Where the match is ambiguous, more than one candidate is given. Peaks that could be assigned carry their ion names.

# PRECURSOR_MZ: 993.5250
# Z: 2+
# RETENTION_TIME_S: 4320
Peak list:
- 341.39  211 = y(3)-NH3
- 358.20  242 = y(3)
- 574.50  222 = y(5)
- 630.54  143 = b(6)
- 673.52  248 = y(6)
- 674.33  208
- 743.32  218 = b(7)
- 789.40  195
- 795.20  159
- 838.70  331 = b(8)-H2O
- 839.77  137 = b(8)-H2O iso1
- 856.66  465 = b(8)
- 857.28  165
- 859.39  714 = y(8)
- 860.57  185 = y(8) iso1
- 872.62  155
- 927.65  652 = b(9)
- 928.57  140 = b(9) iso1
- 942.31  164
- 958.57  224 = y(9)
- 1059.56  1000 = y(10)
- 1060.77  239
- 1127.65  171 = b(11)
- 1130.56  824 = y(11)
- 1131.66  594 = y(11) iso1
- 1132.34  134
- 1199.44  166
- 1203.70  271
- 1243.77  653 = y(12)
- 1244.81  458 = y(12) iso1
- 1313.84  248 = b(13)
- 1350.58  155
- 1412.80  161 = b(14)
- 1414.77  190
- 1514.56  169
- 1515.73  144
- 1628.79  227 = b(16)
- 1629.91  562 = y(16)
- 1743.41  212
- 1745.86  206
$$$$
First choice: LKDDTGILATVADVTDNPK [near certain]
Formula: C85H144N22O32 | Precursor error: +1.9 ppm | Matched intensity: 75% | Order taken from the database: L1-D3, D4-G6, A12-D13, T15-D16, N17-K19

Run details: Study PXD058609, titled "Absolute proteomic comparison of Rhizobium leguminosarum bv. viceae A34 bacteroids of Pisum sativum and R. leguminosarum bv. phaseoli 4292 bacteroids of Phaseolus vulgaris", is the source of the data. Experimental condition: material: root nodule bacteroids. Proteins were subjected to digestion with trypsin. Instrument = LTQ Orbitrap; fragmentation = CID. Fragment tolerance: 0.5 m/z.